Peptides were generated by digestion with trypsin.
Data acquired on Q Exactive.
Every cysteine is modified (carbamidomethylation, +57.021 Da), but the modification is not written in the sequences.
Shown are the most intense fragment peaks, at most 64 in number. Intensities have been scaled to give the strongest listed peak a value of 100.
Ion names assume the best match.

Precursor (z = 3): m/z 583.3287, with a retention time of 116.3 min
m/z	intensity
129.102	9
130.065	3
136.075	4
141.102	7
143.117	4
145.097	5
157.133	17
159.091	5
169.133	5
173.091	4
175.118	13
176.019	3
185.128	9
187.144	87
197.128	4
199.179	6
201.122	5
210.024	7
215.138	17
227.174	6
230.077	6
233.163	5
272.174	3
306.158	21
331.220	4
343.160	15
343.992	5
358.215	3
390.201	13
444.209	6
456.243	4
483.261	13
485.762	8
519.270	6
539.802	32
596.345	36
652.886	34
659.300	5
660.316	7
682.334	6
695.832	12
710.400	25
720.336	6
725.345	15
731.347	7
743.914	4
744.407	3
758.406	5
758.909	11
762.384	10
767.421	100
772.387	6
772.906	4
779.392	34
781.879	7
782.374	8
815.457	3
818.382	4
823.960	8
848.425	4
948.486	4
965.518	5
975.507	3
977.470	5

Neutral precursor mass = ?
Evaluating 3 × (m/z − 1.00728) gives 1746.964 Da.

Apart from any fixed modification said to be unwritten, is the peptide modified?
No.

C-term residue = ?
R, that is, arginine.

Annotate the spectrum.
175.118  y1 +R
331.220  y2 +R
965.518  y8
483.261  y8++
539.802  y9++ +L
596.345  y10++ +L
652.886  y11++ +L
710.400  y12++ +D
767.421  y13++ +N
823.960  y14++ +L
215.138  b2 +TL
444.209  b4 +ND
762.384  y6-NH3
948.486  y8-NH3
758.909  y13-NH3++
815.457  y14-NH3++
197.128  b2-H2O
187.144  a2
199.179  int LL-CO
201.122  int LS
227.174  int LL
230.077  int ND
343.160  int LND
456.243  int LNDL
136.075  imm(Y)

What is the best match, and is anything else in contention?
TLNDLLLSVPSTYRR
Confidence in the match: very high